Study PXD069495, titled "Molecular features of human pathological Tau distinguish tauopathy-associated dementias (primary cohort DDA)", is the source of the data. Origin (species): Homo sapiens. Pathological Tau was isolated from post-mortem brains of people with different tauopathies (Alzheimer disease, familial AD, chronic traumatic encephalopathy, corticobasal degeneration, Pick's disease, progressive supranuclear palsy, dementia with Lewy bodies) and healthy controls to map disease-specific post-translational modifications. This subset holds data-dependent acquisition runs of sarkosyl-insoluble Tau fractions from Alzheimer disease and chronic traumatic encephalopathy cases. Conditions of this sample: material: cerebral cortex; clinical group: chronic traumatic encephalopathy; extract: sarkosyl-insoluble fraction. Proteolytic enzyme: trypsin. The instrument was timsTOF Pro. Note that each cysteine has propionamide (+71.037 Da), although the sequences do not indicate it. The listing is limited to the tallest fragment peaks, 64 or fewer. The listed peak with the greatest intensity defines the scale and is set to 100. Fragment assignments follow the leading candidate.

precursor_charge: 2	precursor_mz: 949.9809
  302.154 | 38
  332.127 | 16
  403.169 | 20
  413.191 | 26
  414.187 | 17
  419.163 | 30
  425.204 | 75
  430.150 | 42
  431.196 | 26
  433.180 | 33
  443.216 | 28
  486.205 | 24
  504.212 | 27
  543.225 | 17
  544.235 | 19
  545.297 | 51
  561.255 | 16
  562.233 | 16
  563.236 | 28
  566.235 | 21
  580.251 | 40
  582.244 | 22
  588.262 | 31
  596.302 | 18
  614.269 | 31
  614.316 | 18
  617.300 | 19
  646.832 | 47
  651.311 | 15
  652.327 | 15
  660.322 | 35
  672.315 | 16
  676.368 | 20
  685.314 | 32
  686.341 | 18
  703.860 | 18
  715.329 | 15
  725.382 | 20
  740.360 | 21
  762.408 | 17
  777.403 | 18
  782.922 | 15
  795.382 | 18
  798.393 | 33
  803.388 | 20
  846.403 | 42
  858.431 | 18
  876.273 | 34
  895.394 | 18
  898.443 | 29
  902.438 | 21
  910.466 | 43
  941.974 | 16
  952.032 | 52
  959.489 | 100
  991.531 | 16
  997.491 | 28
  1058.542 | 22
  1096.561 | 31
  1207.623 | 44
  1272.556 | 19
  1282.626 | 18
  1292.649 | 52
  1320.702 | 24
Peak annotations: 433.18 = b4; 486.21 = b5-18; 504.21 = b5; 617.30 = b6; 725.38 = y13-17(2+); 740.36 = y6; 777.40 = y14(2+); 803.39 = b7; 902.44 = b8; 910.47 = y8; 997.49 = y9; 1096.56 = y10; 1282.63 = y11
Interpretation: DVMSALWVSGLDSSYLR
Certainty: 99%
Runners-up: nothing close
Chemical formula: C84H131N21O27S
Calculated monoisotopic mass: 1897.9244 Da
Matched intensity: 18%
Backbone bonds with an ion: 8 of 16
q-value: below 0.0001
Protein's organism: Homo sapiens
Residues whose order the peaks leave open: D1-M3, G10-L11, D12-R17